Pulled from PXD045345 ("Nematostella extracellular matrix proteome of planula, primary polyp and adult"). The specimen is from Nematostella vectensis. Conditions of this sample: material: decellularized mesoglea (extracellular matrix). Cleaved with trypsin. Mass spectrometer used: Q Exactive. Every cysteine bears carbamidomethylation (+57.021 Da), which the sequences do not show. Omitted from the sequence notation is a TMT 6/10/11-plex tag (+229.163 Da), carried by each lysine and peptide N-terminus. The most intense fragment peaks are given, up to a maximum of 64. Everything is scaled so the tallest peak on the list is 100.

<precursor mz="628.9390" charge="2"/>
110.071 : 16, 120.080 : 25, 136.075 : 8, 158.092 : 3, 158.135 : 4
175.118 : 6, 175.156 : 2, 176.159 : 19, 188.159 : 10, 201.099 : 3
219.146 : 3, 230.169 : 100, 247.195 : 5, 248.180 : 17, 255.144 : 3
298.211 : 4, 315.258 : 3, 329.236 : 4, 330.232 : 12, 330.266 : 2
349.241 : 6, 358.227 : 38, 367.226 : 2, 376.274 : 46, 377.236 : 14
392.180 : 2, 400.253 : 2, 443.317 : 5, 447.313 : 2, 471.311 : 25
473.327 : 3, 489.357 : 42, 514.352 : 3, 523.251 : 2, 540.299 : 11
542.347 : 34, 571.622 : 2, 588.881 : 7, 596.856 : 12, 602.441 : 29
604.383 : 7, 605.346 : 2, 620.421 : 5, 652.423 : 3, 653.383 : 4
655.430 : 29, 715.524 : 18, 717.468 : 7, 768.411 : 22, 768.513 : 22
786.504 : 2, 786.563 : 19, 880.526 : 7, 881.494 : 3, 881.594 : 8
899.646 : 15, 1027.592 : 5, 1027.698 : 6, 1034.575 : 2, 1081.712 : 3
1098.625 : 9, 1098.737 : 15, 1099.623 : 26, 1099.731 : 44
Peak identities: y1 +K 376.274 | y2 +L 489.357 | y3 +L 602.441 | y4 +I 715.524 | y5 +A 786.563 | y6 +L 899.646 | b1 +Q 358.227 | b2 +L 471.311 | b3 +A 542.347 | b4 +I 655.430 | b5 +L 768.513 | b6 +L 881.594 | a1 330.232 | a2 443.317 | a3 514.352 | parent-17^2+ 620.421 | internal LAI 298.211 | whole tag 230.169
Shortlist:
1. QLAILLK (0.99)
PTMs: only the fixed ones
Molecular formula: C54[13C]8H111N11[15N]2O13
Intensity explained: 55%
Protein: Leucine-rich repeat-containing protein 34 (NEMVEDRAFT_v1g173772, A7SSA6)
Protein positions: 271-277
Precursor neutral mass: 1255.863 Da
Stretches of unproven order: none